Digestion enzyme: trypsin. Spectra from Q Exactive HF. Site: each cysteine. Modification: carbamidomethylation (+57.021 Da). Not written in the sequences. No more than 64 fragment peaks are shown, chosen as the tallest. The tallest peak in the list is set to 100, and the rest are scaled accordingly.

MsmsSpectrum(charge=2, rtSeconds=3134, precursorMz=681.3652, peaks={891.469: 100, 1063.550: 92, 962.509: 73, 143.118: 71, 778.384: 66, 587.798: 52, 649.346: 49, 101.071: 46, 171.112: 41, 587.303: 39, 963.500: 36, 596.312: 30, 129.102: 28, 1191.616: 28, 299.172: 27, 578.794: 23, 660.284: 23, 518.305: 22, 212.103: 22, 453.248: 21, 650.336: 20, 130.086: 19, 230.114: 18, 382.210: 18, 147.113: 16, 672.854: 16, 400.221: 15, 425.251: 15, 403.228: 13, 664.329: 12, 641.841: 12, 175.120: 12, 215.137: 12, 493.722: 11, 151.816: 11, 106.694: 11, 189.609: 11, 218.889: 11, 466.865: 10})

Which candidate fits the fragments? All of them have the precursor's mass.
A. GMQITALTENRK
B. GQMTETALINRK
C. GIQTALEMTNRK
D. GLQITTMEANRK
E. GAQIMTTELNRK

Candidate C, GIQTALEMTNRK.

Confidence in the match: firm
Explained peaks: 891.47 is y7 | 1063.55 is y9 | 962.51 is y8 | 143.12 is a2 | 778.38 is y6 | 587.80 is y10-NH3^2+ | 649.35 is y5 | 101.07 is Q immonium | 171.11 is b2 | 587.30 is y10-H2O^2+ | 596.31 is y10^2+ | 129.10 is y1-H2O | 1191.62 is y10 | 299.17 is b3 | 518.31 is y4 | 212.10 is int. QT-H2O | 453.25 is b5-H2O | 130.09 is y1-NH3 | 230.11 is int. QT | 382.21 is b4-H2O | 147.11 is y1 | 672.85 is precursor-NH3^2+ | 400.22 is b4